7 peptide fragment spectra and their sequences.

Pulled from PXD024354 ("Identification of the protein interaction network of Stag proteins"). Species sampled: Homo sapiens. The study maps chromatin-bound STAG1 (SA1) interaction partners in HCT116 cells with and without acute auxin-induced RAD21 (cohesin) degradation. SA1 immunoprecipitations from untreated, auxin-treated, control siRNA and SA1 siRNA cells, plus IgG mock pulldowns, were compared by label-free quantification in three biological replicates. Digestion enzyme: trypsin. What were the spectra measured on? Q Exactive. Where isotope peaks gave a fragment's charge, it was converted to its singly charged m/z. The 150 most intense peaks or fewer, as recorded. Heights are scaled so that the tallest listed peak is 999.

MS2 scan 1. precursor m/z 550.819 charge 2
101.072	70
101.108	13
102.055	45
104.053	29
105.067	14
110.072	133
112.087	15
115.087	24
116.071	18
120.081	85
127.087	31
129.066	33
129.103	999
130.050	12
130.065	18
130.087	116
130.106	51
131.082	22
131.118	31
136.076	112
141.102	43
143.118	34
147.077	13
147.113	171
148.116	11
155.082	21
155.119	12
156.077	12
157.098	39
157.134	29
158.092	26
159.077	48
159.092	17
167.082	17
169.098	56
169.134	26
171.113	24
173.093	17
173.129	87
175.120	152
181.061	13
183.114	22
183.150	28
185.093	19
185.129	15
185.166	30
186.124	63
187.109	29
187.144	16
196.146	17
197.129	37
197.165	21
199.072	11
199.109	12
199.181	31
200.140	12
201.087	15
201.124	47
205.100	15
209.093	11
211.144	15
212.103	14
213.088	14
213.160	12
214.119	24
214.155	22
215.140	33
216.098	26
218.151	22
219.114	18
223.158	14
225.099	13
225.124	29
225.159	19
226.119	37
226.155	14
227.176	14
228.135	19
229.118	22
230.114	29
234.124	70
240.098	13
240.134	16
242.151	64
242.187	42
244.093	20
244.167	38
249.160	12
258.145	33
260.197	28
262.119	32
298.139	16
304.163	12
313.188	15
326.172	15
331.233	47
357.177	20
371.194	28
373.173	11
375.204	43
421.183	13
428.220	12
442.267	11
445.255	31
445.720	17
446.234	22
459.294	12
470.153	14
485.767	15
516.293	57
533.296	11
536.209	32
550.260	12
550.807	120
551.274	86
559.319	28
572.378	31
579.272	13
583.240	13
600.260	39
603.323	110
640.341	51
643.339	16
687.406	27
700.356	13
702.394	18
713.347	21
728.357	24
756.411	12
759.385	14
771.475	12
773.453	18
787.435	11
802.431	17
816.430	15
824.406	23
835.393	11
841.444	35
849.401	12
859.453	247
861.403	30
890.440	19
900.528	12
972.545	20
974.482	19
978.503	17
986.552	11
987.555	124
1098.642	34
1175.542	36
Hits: {"LKGDDLQAIK": "confident, 99%"}
Bonds covered: 9 of 9
Assignments: imm(Q) at 101.072; imm(K) at 101.108; y1-H2O+ at 129.103; y1-NH3+ at 130.087; y1+ at 147.113; y1+ 13C at 148.116; b2-NH3+ at 225.159; b2+ at 242.187; y2+ at 260.197; y3+ at 331.233; y4-NH3+ at 442.267; y4+ at 459.294; y9-NH3++ at 485.767; y5+ at 572.378; y6+ at 687.406; y7+ at 802.431; b8+ at 841.444; y8+ at 859.453; y9+ at 987.555

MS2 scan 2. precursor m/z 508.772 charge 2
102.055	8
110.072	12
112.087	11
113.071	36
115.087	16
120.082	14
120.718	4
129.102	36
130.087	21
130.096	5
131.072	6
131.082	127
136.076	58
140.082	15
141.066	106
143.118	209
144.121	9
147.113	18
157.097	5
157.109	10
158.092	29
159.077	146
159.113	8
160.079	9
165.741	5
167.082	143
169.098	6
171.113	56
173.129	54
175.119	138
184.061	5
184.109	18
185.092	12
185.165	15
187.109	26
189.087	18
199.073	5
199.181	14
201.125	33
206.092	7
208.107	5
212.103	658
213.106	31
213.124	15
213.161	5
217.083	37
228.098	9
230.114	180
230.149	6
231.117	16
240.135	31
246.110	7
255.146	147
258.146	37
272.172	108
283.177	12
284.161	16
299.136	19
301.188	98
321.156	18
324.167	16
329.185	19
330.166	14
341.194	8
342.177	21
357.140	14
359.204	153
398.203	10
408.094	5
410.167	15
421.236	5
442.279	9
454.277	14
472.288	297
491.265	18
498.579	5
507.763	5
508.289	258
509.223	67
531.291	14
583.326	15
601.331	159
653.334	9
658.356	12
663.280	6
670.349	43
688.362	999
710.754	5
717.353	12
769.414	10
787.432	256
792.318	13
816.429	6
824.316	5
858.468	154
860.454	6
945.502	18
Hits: {"ASAVSELSPR": "confident, 99%"}
Bonds covered: 9 of 9 | Organism: Homo sapiens
Assignments: imm(E) at 102.055; imm(R-NH3) at 112.087; a2+ at 131.082; b2-H2O+ at 141.066; int. AV-CO at 143.118; int. AV-CO 13C at 144.121; int. SP-CO at 157.097; y1-H2O+ at 157.109; y1-NH3+ at 158.092; b2+ at 159.077; int. VS-CO at 159.113; b2+ 13C at 160.079; int. SP-H2O at 167.082; int. VS-H2O at 169.098; int. AV at 171.113; int. LS-CO at 173.129; y1+ at 175.119; int. SP at 185.092; int. VS at 187.109; int. SE-CO at 189.087; int. SE-H2O at 199.073; int. LS at 201.125; b3-H2O+ at 212.103; b3-H2O+ 13C at 213.106; int. SE at 217.083; b3+ at 230.114; b3+ 13C at 231.117; int. SAV-H2O at 240.135; y2-NH3+ at 255.146; int. SAV at 258.146; y2+ at 272.172; a4+ at 301.188; b4+ at 329.185; int. SEL at 330.166; y3-H2O+ at 341.194; y3-NH3+ at 342.177; y3+ at 359.204; b5-H2O+ at 398.203; y4-H2O+ at 454.277; y4+ at 472.288; y5-H2O+ at 583.326; y5+ at 601.331; y6-H2O+ at 670.349; y6+ at 688.362; y7-H2O+ at 769.414; y7+ at 787.432; y8+ at 858.468; y9+ at 945.502

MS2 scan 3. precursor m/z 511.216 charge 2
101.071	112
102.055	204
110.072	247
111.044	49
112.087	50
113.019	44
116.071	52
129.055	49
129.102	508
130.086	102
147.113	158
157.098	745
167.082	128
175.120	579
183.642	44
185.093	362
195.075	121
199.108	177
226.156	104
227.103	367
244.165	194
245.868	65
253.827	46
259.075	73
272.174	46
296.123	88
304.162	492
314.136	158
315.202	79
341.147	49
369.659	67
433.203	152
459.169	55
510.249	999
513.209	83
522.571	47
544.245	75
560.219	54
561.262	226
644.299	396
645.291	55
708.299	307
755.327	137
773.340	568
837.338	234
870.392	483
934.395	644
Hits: {"SPEM(+15.99)QEER": "confident, 99%"}
Bonds covered: 7 of 7 | Organism: Homo sapiens
Assignments: imm(Q) at 101.071; imm(E) at 102.055; imm(R-NH3) at 112.087; a2+ at 157.098; b2-H2O+ at 167.082; y1+ at 175.120; b2+ at 185.093; int. PE-CO at 199.108; int. PE at 227.103; b3-H2O+ at 296.123; y2+ at 304.162; b3+ at 314.136; y3+ at 433.203; y4-NH3+ at 544.245; y4+ at 561.262; y5-CH4SO+ at 644.299; y5+ at 708.299; y6-CH4SO+ at 773.340; y6+ at 837.338; y7-CH4SO+ at 870.392; y7+ at 934.395

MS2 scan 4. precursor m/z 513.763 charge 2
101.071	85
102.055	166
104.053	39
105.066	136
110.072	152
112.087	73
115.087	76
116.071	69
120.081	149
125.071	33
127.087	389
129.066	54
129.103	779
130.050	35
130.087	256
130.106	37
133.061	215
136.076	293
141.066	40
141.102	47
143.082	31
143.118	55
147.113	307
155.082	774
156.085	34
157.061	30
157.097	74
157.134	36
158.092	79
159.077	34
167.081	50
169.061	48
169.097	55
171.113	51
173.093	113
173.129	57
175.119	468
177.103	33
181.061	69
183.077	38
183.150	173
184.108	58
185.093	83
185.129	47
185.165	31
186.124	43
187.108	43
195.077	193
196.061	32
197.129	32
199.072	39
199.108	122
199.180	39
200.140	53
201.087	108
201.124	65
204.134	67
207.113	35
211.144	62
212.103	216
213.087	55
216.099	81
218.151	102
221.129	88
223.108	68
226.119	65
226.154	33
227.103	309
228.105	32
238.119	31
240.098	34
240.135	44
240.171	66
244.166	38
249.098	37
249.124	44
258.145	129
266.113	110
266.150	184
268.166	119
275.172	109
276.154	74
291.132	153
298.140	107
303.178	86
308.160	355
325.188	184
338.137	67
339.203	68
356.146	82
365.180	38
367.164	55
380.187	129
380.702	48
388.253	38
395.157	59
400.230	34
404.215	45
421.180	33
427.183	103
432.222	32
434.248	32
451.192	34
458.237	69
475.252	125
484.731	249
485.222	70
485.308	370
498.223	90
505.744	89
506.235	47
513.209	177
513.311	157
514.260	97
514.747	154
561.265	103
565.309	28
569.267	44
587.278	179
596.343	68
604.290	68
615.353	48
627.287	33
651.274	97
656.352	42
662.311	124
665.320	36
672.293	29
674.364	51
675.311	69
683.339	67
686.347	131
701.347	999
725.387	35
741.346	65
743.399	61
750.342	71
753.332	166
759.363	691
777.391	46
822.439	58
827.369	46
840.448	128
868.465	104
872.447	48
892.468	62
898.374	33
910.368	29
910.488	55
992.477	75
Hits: {"GPLPTEEQR": "confident, 99%"}
Bonds covered: 7 of 8 | Organism: Homo sapiens
Assignments: imm(Q) at 101.071; imm(E) at 102.055; imm(R-NH3) at 112.087; a2+ at 127.087; b2+ at 155.082; b2+ 13C at 156.085; y1-NH3+ at 158.092; y1+ at 175.119; a3+ at 240.171; b3+ at 268.166; y2+ at 303.178; y6++ at 380.187; y3+ at 432.222; y4+ at 561.265; y5+ at 662.311; y6-H2O+ at 741.346; y6+ at 759.363; y7+ at 872.447

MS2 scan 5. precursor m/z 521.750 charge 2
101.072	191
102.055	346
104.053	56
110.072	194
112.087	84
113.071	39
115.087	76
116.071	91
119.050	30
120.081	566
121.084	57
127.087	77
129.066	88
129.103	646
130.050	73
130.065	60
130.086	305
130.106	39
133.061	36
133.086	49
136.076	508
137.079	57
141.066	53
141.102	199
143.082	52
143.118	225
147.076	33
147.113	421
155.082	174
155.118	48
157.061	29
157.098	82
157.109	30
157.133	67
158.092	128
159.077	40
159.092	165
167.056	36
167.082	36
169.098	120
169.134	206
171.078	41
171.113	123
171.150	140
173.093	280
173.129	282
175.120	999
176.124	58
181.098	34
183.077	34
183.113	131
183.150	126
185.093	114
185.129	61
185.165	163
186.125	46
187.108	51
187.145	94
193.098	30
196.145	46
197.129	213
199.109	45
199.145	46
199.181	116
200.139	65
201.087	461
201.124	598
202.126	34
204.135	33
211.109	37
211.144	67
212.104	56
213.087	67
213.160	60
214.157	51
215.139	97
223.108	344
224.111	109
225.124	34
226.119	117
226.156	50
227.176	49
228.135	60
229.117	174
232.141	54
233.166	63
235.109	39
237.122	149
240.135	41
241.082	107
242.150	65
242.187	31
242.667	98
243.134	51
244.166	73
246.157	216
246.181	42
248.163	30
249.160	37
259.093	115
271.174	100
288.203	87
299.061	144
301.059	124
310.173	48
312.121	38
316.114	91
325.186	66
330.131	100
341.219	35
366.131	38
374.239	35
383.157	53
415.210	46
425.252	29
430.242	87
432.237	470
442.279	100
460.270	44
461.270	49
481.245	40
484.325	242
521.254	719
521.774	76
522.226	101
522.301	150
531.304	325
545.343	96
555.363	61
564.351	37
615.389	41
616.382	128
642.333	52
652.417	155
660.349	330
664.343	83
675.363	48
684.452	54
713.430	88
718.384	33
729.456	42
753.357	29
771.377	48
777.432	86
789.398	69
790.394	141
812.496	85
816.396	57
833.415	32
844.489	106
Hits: {"(-17.03)-QAAEEVWAR": "confident, 99%"}
Bonds covered: 7 of 8 | Organism: Homo sapiens
Assignments: imm(Q) at 101.072; imm(E) at 102.055; imm(R-NH3) at 112.087; a2+ at 155.082; y1-H2O+ at 157.109; y1-NH3+ at 158.092; imm(W) at 159.092; y1+ at 175.120; y1+ 13C at 176.124; b2+ at 183.077; a3+ at 226.119; y2+ at 246.157; int. AEE-H2O at 312.121; int. AEE at 330.131; b4-NH3+ at 366.131; b4+ at 383.157; y3-NH3+ at 415.210; y3+ at 432.237; y4+ at 531.304; y5-H2O+ at 642.333; y5+ at 660.349; y6-H2O+ at 771.377; y6+ at 789.398

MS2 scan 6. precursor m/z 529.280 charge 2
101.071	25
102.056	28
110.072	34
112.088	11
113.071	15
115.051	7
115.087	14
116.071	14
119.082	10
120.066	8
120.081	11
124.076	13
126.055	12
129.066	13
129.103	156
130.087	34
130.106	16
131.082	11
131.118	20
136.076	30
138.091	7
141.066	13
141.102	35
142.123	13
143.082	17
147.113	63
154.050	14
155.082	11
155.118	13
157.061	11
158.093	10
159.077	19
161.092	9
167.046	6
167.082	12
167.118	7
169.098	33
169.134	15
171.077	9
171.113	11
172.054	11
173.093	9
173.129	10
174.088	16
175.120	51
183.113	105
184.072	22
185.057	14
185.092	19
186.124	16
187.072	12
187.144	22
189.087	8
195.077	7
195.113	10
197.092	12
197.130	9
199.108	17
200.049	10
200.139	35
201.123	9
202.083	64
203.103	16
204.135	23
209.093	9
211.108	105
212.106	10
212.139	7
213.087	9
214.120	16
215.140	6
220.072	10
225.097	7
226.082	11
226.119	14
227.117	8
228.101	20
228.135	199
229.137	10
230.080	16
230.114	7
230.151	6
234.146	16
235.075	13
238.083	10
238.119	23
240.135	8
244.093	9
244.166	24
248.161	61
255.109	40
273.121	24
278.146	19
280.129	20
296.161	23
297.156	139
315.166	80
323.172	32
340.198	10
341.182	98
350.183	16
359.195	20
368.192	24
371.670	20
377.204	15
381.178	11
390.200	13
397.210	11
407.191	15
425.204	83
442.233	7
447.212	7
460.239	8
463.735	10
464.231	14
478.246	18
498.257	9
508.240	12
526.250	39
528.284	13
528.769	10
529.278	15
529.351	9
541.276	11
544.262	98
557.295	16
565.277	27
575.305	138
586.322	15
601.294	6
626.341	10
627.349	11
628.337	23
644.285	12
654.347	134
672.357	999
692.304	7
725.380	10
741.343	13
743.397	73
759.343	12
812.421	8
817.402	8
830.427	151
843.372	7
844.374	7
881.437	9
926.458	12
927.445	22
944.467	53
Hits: {"INSAPPTETK": "confident, 99%"}
Bonds covered: 8 of 9 | Organism: Homo sapiens
Assignments: imm(E) at 102.056; y1-H2O+ at 129.103; y1-NH3+ at 130.087; y1-H2O+ 13C at 130.106; int. SA-CO at 131.082; int. SA-H2O at 141.066; int. AP-CO at 141.102; y1+ at 147.113; int. SA at 159.077; int. PP-CO at 167.118; int. AP at 169.098; int. PT-CO at 171.113; int. NS-CO at 174.088; int. NS-H2O at 184.072; int. PP at 195.113; int. PT at 199.108; a2+ at 200.139; int. NS at 202.083; b2-NH3+ at 211.108; b2+ at 228.135; b2+ 13C at 229.137; y2-H2O+ at 230.151; y2+ at 248.161; int. NSA-H2O at 255.109; int. NSA at 273.121; int. PPT at 296.161; b3-H2O+ at 297.156; b3+ at 315.166; y3-H2O+ at 359.195; b4-H2O+ at 368.192; y3+ at 377.204; int. PPTE at 425.204; y4-H2O+ at 460.239; y9-H2O++ at 463.735; int. PPTET at 526.250; parent++ at 529.278; y5-H2O+ at 557.295; y5+ at 575.305; y6-H2O+ at 654.347; y6+ at 672.357; y7-H2O+ at 725.380; y7+ at 743.397; y8-H2O+ at 812.421; y8+ at 830.427; y9-H2O+ at 926.458; y9-NH3+ at 927.445; y9+ at 944.467

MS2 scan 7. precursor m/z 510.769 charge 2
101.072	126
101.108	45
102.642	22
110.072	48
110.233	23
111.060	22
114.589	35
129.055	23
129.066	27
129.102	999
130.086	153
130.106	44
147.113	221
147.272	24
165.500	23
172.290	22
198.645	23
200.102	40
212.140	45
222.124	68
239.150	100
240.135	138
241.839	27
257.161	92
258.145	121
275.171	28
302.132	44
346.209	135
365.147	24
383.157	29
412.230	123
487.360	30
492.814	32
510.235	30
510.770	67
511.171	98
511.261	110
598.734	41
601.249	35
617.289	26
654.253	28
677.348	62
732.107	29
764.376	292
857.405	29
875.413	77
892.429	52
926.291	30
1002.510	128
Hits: {"KQSTTEAQK": "confident, 99%"}
Bonds covered: 6 of 8 | Organism: Homo sapiens
Assignments: imm(Q) at 101.072; a1+ at 101.108; y1-H2O+ at 129.102; y1-NH3+ at 130.086; y1-H2O+ 13C at 130.106; y1+ at 147.113; int. AQ at 200.102; b2-H2O+ at 239.150; b2-NH3+ at 240.135; b2+ at 257.161; y2-NH3+ at 258.145; y2+ at 275.171; int. TEA at 302.132; y3+ at 346.209; parent++ at 510.770; y6+ at 677.348; y7+ at 764.376; b8-NH3+ at 857.405; y8-NH3+ at 875.413; y8+ at 892.429